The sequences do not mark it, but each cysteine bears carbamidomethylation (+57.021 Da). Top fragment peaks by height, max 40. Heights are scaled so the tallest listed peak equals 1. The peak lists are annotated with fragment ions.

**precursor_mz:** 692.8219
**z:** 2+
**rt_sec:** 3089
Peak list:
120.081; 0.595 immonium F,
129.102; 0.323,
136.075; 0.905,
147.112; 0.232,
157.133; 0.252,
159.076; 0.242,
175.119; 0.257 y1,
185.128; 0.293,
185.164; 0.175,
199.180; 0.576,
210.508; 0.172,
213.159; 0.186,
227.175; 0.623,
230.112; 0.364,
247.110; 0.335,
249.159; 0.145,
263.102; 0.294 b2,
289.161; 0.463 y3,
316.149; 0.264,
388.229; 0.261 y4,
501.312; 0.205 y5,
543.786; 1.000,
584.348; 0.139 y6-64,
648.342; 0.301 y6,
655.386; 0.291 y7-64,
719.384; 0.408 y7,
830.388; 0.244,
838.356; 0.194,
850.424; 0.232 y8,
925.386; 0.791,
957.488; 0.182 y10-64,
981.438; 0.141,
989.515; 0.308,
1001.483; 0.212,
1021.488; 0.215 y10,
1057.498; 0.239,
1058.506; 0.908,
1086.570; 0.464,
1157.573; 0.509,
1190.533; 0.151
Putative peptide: FDTGNMAM(ox)IVGGR
Estimated probability: 0.99
Mods: oxidation on M8; Elemental formula: C57H93N17O19S2; Calculated mass: 1383.6275 Da; Share of listed intensity explained: 27%; Bond coverage: 9 of 12; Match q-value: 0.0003; From protein: 40S ribosomal protein S4 (LOC116290685, A0A6P8HDA6); Position in protein: 203-215; Precursor neutral mass: 1383.629 Da; Order not fixed by the main ion series: F1-D2, G4-N5

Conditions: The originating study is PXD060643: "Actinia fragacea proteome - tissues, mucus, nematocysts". This sample is of Actinia fragacea origin. The sample: material: nematocysts; extract: SDT buffer protein extract, trypsin digest. The peptides result from digestion with trypsin. Run on Q Exactive HF.